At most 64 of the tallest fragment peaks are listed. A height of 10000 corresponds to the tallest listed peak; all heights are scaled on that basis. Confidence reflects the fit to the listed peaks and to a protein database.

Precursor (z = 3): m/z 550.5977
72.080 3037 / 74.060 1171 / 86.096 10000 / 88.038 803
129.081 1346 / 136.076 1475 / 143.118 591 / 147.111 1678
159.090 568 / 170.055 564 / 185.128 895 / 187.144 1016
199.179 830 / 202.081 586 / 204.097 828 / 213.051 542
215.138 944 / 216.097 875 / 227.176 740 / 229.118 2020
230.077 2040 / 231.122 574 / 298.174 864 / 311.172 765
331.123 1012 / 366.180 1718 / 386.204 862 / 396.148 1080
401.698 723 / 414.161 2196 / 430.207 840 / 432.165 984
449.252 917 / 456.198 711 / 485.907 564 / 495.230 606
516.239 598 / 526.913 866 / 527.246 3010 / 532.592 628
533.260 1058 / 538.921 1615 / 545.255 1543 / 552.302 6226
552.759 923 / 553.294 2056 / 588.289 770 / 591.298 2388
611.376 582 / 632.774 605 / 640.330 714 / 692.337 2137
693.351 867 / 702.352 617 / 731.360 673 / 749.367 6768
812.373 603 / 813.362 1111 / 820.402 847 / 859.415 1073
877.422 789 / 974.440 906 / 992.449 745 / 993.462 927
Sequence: DNTTIIDGAGTDESIK (confidence 99%)
Modifications: none
Monoisotopic mass: 1648.7792 Da
Matched intensity: 62%
Cleavages seen: 11 of 15
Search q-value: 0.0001
Taxon: Methylotuvimicrobium alcaliphilum
Residues whose order the peaks leave open: D1-N2, D12-I15
Explained peaks:
72.080 3037 (unknown) / 74.060 1171 (y1++) / 86.096 10000 (Imm-L/I) / 88.038 803 (a1+)
129.081 1346 (unknown) / 136.076 1475 (unknown) / 143.118 591 (unknown) / 147.111 1678 (y1+)
159.090 568 (unknown) / 170.055 564 (unknown) / 185.128 895 (unknown) / 187.144 1016 (int(TI-CO))
199.179 830 (int(II-CO)) / 202.081 586 (a2+) / 204.097 828 (unknown) / 213.051 542 (b2-NH3+)
215.138 944 (int(TI)) / 216.097 875 (int(NT)) / 227.176 740 (int(II)) / 229.118 2020 (int(ID))
230.077 2040 (b2+) / 231.122 574 (unknown) / 298.174 864 (unknown) / 311.172 765 (unknown)
331.123 1012 (b3+) / 366.180 1718 (y7-H2O++) / 386.204 862 (unknown) / 396.148 1080 (unknown)
401.698 723 (y8-H2O++) / 414.161 2196 (b4-H2O+) / 430.207 840 (y9-H2O++) / 432.165 984 (b4+)
449.252 917 (unknown) / 456.198 711 (unknown) / 485.907 564 (unknown) / 495.230 606 (unknown)
516.239 598 (unknown) / 526.913 866 (unknown) / 527.246 3010 (b5-H2O+) / 532.592 628 (unknown)
533.260 1058 (unknown) / 538.921 1615 (unknown) / 545.255 1543 (b5+) / 552.302 6226 (unknown)
552.759 923 (unknown) / 553.294 2056 (unknown) / 588.289 770 (unknown) / 591.298 2388 (y5+)
611.376 582 (unknown) / 632.774 605 (unknown) / 640.330 714 (b6-H2O+) / 692.337 2137 (y6+)
693.351 867 (unknown) / 702.352 617 (y14-NH3++) / 731.360 673 (y7-H2O+) / 749.367 6768 (y7+)
812.373 603 (b8-H2O+) / 813.362 1111 (b8-NH3+) / 820.402 847 (y8+) / 859.415 1073 (y9-H2O+)
877.422 789 (y9+) / 974.440 906 (y10-H2O+) / 992.449 745 (y10+) / 993.462 927 (unknown)

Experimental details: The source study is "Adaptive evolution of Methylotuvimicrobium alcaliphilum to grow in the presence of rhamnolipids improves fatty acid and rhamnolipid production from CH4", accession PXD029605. The sample analysed here came from Methylotuvimicrobium alcaliphilum 20Z. The study asks how a Methylotuvimicrobium alcaliphilum strain adapted by laboratory evolution to tolerate rhamnolipids differs from its parent when grown on methane without rhamnolipids. The wild-type and adapted (DASS) strains were grown in triplicate in Pi medium under methane–air, and cells were harvested at 24 and 48 h for whole-proteome analysis. Proteomic results were combined with metabolite and fatty acid measurements. Conditions of this sample: material: cells; medium: Pi medium with methane. Proteins were cut into peptides with trypsin. Data were collected on 6550 iFunnel Q-TOF LC/MS.